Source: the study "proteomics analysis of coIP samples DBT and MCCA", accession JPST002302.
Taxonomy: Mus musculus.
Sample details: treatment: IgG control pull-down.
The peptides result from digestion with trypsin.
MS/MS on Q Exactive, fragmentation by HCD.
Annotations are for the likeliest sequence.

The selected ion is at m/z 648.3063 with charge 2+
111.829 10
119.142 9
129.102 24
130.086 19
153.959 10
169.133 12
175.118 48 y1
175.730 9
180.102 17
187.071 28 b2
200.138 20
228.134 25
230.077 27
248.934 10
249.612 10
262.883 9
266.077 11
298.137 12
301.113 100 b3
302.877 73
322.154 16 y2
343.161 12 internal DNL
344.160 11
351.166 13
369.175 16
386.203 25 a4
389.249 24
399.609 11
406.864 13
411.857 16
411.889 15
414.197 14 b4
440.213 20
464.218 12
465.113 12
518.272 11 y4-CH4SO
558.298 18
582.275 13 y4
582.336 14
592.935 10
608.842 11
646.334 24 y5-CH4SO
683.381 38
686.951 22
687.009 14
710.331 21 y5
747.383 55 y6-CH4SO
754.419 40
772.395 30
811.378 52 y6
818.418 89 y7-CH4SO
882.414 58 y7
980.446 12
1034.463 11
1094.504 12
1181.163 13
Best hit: ADNLATQM(+15.99)LM(+15.99)R, 0.99
Mods: oxidation on M8 and oxidation on M10 | Elemental formula: C51H90N16O19S2 | Calculated monoisotopic mass: 1294.6010 Da | Precursor mass error: -2.2 ppm | Matched intensity: 44% | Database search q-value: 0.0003 | Source protein: Sarcalumenin (Srl, Q7TQ48) | Protein positions: 256-266 | Organism: Mus musculus | Observed mass: 1294.598 Da | Order taken from the database: A1-D2, M8-L9